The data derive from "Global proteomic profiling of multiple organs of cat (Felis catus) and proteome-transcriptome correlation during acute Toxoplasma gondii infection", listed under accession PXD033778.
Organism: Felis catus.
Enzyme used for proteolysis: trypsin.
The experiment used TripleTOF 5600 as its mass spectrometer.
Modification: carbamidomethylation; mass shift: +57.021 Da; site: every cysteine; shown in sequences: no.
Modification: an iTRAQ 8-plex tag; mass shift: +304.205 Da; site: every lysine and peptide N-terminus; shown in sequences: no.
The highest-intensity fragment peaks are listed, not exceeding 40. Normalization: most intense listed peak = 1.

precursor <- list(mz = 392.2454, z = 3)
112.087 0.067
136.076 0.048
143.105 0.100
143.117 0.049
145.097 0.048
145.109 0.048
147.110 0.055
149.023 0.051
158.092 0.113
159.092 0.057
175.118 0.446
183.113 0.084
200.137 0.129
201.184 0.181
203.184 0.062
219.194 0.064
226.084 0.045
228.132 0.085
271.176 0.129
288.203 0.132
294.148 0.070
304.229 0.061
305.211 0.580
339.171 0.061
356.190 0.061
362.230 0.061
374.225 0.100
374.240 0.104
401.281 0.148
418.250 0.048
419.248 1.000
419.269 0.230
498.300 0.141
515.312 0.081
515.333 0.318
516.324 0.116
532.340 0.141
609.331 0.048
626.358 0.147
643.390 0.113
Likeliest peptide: NLQNLLR (confidence 50%); else NIQNLLR (confidence 50%)
I/L variants: identical fragment masses.
Measured neutral mass: 1173.714 Da
Explained peaks for the first candidate: 175.118 [y1], 288.203 [y2], 401.281 [y3], 515.333 [y4], 643.390 [y5], 419.248 [b1], 532.340 [b2], 158.092 [y1-NH3], 271.176 [y2-NH3], 498.300 [y4-NH3], 626.358 [y5-NH3], 515.312 [b2-NH3], 200.137 [int(NL-CO)], 228.132 [int(NL)], 356.190 [int(LQN)], 112.087 [imm R-NH3], 305.211 [whole tag]